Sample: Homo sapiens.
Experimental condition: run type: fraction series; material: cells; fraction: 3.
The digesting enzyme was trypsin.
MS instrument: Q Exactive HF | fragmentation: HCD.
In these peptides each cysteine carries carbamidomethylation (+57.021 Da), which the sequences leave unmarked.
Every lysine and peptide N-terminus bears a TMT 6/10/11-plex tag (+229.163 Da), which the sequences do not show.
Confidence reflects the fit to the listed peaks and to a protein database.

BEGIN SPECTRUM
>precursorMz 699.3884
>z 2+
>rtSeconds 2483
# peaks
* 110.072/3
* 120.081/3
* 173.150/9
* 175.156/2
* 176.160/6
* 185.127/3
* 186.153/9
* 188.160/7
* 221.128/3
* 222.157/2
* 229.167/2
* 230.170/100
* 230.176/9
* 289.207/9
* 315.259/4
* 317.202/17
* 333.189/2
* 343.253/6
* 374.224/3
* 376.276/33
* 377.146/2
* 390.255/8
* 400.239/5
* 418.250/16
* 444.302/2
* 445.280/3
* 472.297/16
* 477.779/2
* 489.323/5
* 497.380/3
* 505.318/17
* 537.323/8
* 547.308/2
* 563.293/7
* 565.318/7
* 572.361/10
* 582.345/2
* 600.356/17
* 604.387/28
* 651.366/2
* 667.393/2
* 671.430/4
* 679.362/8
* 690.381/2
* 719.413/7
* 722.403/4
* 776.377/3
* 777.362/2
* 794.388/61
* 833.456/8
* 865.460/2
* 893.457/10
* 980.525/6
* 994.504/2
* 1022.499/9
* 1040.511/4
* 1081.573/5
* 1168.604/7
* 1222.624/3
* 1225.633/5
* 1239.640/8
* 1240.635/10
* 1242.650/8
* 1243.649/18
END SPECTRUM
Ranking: {"STFNDVEK": "high, 99%"}
Chemical formula: C56[13C]8H102N12[15N]2O20 | Monoisotopic mass: 1396.7604 Da | Precursor mass error: +1.3 ppm | Explained intensity: 65% | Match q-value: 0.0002 | Source protein: Activity-dependent neuroprotector homeobox protein (ADNP, Q9H2P0) | Location: 519-526 | Organism: Homo sapiens | Measured neutral mass: 1396.762 Da
Fragment annotation: 230.170 -> cleaved tag; 794.388 -> b5; 376.276 -> y1; 604.387 -> y3; 505.318 -> y2; 317.202 -> b1; 418.250 -> b2; 893.457 -> b6; 1022.499 -> b7; 289.207 -> a1; 833.456 -> y5; 537.323 -> a3; 390.255 -> a2; 679.362 -> b4; 565.318 -> b3; 719.413 -> y4; 980.525 -> y6; 1081.573 -> y7; 400.239 -> b2-H2O; 120.081 -> imm(F); 776.377 -> b5-H2O; 994.504 -> a7; 777.362 -> b5-NH3; 651.366 -> a4; 690.381 -> parent-H2O^2; 377.146 -> int. FND; 865.460 -> a6; 547.308 -> b3-H2O